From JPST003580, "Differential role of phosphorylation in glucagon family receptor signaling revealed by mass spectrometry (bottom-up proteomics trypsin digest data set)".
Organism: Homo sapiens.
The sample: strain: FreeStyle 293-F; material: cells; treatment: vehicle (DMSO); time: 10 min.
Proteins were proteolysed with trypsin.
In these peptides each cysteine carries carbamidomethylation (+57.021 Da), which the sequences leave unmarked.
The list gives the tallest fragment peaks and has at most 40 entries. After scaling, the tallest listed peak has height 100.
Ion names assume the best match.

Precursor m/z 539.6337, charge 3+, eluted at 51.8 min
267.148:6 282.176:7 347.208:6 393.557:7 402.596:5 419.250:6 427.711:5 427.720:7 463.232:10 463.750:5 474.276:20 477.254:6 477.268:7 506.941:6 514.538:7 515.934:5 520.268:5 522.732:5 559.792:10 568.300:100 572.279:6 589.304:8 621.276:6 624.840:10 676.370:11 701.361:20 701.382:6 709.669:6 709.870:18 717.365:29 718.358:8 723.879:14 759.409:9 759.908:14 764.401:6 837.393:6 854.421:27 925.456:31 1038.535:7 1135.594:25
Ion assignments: none made
Suggested sequence: none found